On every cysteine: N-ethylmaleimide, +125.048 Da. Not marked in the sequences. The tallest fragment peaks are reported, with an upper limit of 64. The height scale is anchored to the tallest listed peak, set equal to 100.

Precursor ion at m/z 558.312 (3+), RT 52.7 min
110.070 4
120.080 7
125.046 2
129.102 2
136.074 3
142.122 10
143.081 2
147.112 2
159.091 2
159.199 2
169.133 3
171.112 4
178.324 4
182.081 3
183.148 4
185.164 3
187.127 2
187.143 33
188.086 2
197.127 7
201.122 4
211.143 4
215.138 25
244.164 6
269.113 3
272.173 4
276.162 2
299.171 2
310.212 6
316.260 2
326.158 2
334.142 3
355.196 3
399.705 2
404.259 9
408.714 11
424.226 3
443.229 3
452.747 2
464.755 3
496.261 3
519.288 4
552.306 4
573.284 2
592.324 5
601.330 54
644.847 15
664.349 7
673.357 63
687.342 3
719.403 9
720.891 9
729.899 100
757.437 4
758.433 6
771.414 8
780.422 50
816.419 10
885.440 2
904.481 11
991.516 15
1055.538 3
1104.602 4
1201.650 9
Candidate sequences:
1. ITLGSPLSGQSLDTRK (near certain, 99%)
Calculated mass: 1671.9155 Da | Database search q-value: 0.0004 | Precursor neutral mass: 1671.914 Da | Residues the ladder does not order: G9-Q10, S11-L12, T14-R15
Peaks accounted for:
110.070 4 ?
120.080 7 ?
125.046 2 ?
129.102 2 y1-18
136.074 3 ?
142.122 10 ?
143.081 2 ?
147.112 2 y1
159.091 2 ?
159.199 2 ?
169.133 3 ?
171.112 4 internal-LG
178.324 4 ?
182.081 3 ?
183.148 4 internal-PL-28
185.164 3 ?
187.127 2 ?
187.143 33 a2
188.086 2 ?
197.127 7 b2-18
201.122 4 internal-LS
211.143 4 internal-PL
215.138 25 b2
244.164 6 ?
269.113 3 ?
272.173 4 ?
276.162 2 ?
299.171 2 ?
310.212 6 b3-18
316.260 2 ?
326.158 2 ?
334.142 3 ?
355.196 3 internal-LGSP
399.705 2 ?
404.259 9 y3
408.714 11 ?
424.226 3 ?
443.229 3 ?
452.747 2 y8(2+)
464.755 3 ?
496.261 3 y9(2+)
519.288 4 y4
552.306 4 parent-18(3+)
573.284 2 ?
592.324 5 y11-18(2+)
601.330 54 y11(2+)
644.847 15 y12(2+)
664.349 7 y13-18(2+)
673.357 63 y13(2+)
687.342 3 ?
719.403 9 y6
720.891 9 y14-18(2+)
729.899 100 y14(2+)
757.437 4 ?
758.433 6 ?
771.414 8 y15-18(2+)
780.422 50 y15(2+)
816.419 10 ?
885.440 2 ?
904.481 11 y8
991.516 15 y9
1055.538 3 ?
1104.602 4 y10
1201.650 9 y11

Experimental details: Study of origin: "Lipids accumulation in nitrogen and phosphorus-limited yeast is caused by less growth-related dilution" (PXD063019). Organisms in this study: Yarrowia lipolytica and Rhodotorula toruloides. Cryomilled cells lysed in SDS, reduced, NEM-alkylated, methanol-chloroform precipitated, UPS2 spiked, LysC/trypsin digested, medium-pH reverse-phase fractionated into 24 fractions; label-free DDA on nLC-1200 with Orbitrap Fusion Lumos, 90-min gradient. Recorded for this sample: strain: IFO0880; material: cells; method: label-free data-dependent acquisition, Orbitrap Fusion Lumos. The proteins underwent trypsin digestion. The data were collected using HCD fragmentation.